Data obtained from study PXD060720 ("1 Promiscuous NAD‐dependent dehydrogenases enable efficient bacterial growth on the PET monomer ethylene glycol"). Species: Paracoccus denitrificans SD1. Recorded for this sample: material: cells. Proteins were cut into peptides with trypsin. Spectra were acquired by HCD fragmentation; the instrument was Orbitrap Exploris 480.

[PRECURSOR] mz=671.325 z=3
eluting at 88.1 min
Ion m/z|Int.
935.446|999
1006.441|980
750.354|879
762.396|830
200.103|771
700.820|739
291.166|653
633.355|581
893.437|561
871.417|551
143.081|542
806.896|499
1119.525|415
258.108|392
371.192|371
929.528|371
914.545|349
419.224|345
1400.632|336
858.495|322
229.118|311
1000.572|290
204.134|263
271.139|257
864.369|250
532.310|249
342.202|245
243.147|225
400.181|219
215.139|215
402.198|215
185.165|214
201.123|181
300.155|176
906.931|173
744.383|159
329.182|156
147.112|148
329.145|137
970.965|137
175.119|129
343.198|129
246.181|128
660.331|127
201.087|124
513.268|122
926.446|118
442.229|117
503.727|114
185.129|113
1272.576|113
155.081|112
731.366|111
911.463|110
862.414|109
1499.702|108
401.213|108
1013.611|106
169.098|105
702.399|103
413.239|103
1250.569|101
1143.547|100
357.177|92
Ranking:
  AAGAEIVGAEDLMETIQSGK and a sodium ion in place of a proton (+21.982 Da), position not fixed by the fragments (prob. 90%)
Taxon: Paracoccus denitrificans
Observed mass: 2010.953 Da
What each peak is: 935.446 y18(2+) | 1006.441 b11 | 750.354 y14(2+) | 762.396 y7 | 200.103 b3 | 700.820 y13(2+) | 291.166 y3 | 633.355 y6 | 893.437 y8 | 871.417 y16(2+) | 143.081 b2 | 806.896 y15(2+) | 1119.525 b12 | 258.108 int. GAE | 371.192 int. GAEI | 419.224 y4 | 1400.632 y13 | 204.134 y2 | 271.139 b4 | 532.310 y5 | 342.202 int. EIV | 243.147 a4 | 400.181 b5 | 215.139 int. TI | 402.198 y4-NH3 | 906.931 y17(2+) | 744.383 y7-H2O | 329.182 int. IQS | 147.112 y1 | 329.145 int. AGAE | 970.965 y19(2+) | 343.198 int. TIQ | 201.087 int. AE | 513.268 b6 | 926.446 y18-H2O(2+) | 1272.576 y11 | 862.414 y16-H2O(2+) | 1499.702 y14 | 401.213 y4-H2O | 413.239 int. AEIV | 1250.569 b13 | 357.177 int. VGAE